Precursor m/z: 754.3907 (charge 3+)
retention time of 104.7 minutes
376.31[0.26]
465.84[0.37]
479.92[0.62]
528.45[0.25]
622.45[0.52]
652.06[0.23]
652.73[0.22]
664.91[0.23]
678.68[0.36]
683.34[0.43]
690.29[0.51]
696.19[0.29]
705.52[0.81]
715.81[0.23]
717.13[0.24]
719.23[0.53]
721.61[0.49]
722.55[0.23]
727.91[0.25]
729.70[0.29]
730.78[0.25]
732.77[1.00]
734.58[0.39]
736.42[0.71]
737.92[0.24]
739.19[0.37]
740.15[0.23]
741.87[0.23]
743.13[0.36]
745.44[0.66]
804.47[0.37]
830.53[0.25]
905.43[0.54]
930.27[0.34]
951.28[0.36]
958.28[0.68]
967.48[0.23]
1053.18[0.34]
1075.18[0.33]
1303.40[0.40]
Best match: (+229.16)-ARDC(+57.02)LIPMGITSENVAER
Posterior probability: 0.90
Formula: C91[13C]4H162N27[15N]O31S2; Theoretical neutral mass: 2260.1507 Da; Error: -0.2 ppm; Share of listed intensity explained: 29%; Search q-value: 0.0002; Protein: 3-ketoacyl-CoA thiolase, peroxisomal (ACAA1, P09110); Position in protein: 174-191; Taxon: Homo sapiens; Neutral mass: 2260.150 Da
Peak assignments: 717.13 y6; 804.47 y7 +S; 905.43 y8 +T; 1303.40 y12; 652.06 y12++; 958.28 b6; 479.92 b6++; 528.45 b7++ +P; 622.45 b9++ +MG; 678.68 b10++ +I; 729.70 b11++ +T

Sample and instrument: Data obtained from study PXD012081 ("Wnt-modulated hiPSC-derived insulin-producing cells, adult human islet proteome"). Species sampled: Homo sapiens. Sample details: run type: fraction series; material: hiPSC-derived pancreatic endocrine cells and adult pancreatic islets (mixed in TMT pool); extract: basic pH reversed-phase peptide fraction. Protease used: trypsin. These are CID spectra acquired on Orbitrap Fusion. MS2 resolution: low (0.5 m/z tolerance).